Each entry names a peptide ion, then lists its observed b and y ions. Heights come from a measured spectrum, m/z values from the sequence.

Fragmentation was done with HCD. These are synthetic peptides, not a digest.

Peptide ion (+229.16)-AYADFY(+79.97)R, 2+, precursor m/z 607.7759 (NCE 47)
• mz:175.1190 ab:79 y1
• mz:301.2073 ab:58 b1
• mz:418.1486 ab:13 y2
• mz:464.2707 ab:41 b2
• mz:535.3077 ab:20 b3
• mz:565.2170 ab:65 y3
• mz:650.3347 ab:100 b4
• mz:680.2440 ab:6 y4
• mz:751.2811 ab:8 y5
• mz:797.4031 ab:5 b5
• mz:914.3444 ab:4 y6

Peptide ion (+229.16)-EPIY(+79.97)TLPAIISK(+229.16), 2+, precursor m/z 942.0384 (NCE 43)
• mz:359.2128 ab:100 b1
• mz:376.2757 ab:25 y1
• mz:456.2656 ab:14 b2
• mz:463.3078 ab:46 y2
• mz:569.3496 ab:16 b3
• mz:576.3918 ab:26 y3
• mz:689.4759 ab:9 y4
• mz:760.5130 ab:4 y5
• mz:812.3793 ab:9 b4
• mz:857.5658 ab:46 y6
• mz:913.4269 ab:8 b5
• mz:970.6498 ab:5 y7
• mz:1026.5110 ab:7 b6
• mz:1071.6975 ab:3 y8
• mz:1194.6010 ab:2 b8

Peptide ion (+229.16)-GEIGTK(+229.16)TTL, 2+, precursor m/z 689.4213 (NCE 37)
• mz:287.1917 ab:22 b1
• mz:416.2343 ab:100 b2
• mz:522.8263 ab:48 b6^2+
• mz:529.3184 ab:40 b3
• mz:573.3502 ab:57 b7^2+
• mz:586.3398 ab:22 b4
• mz:623.8740 ab:52 b8^2+
• mz:687.3875 ab:22 b5
• mz:691.4551 ab:22 y4
• mz:792.5028 ab:17 y5
• mz:849.5243 ab:52 y6
• mz:962.6083 ab:37 y7
• mz:1091.6510 ab:14 y8

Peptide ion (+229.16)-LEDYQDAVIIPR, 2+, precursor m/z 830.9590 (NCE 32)
• mz:175.1190 ab:51 y1
• mz:272.1717 ab:41 y2
• mz:343.2543 ab:31 b1
• mz:385.2558 ab:14 y3
• mz:472.2969 ab:26 b2
• mz:498.3398 ab:7 y4
• mz:587.3238 ab:85 b3
• mz:597.4083 ab:5 y5
• mz:668.4454 ab:100 y6
• mz:750.3871 ab:13 b4
• mz:783.4723 ab:9 y7
• mz:878.4457 ab:9 b5
• mz:911.5309 ab:8 y8
• mz:993.4727 ab:70 b6
• mz:1064.5098 ab:29 b7
• mz:1074.5942 ab:64 y9
• mz:1163.5781 ab:38 b8
• mz:1189.6212 ab:21 y10
• mz:1276.6622 ab:27 b9
• mz:1318.6637 ab:28 y11
• mz:1389.7463 ab:18 b10
• mz:1486.7991 ab:11 b11

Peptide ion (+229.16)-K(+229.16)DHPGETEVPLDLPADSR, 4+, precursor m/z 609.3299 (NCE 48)
• mz:175.1190 ab:28 y1
• mz:262.1510 ab:100 y2
• mz:273.1375 ab:5 y5^2+
• mz:280.5095 ab:1 b3^3+
• mz:294.2177 ab:3 b1^2+
• mz:331.8676 ab:3 b5^3+
• mz:351.7312 ab:78 b2^2+
• mz:374.8818 ab:2 b6^3+
• mz:377.1779 ab:6 y3
• mz:408.5643 ab:2 b7^3+
• mz:420.2606 ab:50 b3^2+
• mz:448.2150 ab:7 y4
• mz:468.7870 ab:3 b4^2+
• mz:497.2977 ab:11 b5^2+
• mz:545.2678 ab:29 y5
• mz:561.8190 ab:25 b6^2+
• mz:587.4281 ab:6 b1
• mz:612.3429 ab:8 b7^2+
• mz:658.3519 ab:17 y6
• mz:676.8641 ab:13 b8^2+
• mz:702.4550 ab:26 b2
• mz:773.3788 ab:7 y7
• mz:839.5140 ab:12 b3
• mz:886.4629 ab:4 y8
• mz:983.5156 ab:4 y9